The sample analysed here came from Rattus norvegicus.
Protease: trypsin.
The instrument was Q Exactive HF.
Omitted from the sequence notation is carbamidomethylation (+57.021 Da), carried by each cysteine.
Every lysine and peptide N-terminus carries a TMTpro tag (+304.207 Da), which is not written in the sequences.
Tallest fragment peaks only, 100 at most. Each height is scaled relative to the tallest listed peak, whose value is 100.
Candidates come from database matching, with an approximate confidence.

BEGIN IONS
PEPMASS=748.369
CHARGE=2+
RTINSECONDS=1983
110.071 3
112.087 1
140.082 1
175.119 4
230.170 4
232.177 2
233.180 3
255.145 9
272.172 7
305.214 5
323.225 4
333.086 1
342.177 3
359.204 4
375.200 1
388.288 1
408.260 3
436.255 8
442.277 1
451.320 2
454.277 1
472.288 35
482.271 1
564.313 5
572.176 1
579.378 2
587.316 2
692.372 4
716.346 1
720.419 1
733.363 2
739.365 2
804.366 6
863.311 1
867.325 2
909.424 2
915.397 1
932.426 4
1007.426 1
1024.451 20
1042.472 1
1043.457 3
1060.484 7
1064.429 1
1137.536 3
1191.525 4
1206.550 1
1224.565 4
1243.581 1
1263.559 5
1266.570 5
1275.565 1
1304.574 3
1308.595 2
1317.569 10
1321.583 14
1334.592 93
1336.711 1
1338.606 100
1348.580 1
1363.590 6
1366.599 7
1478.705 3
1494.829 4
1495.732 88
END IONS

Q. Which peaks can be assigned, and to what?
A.
- 175.119: y1
- 272.172: y2
- 359.204: y3
- 472.288: y4
- 587.316: y5
- 804.366: y7
- 932.426: y8
- 1060.484: y9
- 436.255: b1
- 564.313: b2
- 692.372: b3
- 909.424: b5
- 1024.451: b6
- 1137.536: b7
- 1224.565: b8
- 255.145: y2-NH3
- 342.177: y3-NH3
- 454.277: y4-H2O
- 915.397: y8-NH3
- 1042.472: y9-H2O
- 1043.457: y9-NH3
- 1007.426: b6-NH3
- 1206.550: b8-H2O
- 408.260: a1
- 739.365: precursor-H2O^2+
- 1495.732: precursor
- 333.086: internal GCD
- 112.087: R-NH3 immonium
- 305.214: cleaved tag

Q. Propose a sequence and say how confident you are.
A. MQQGCDISPR 99%

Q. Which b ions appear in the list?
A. b1, b2, b3, b5, b6, b7 and b8.

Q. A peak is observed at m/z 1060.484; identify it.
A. m/z 1060.484 is labelled y9, which refers to the last 9 residues (QQGCDISPR), charge 1+.

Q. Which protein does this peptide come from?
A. Glutamate receptor 1 (Gria1, P19490), residues 599 to 608; number of other genes with the same peptide: 3.

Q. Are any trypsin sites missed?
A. It has none.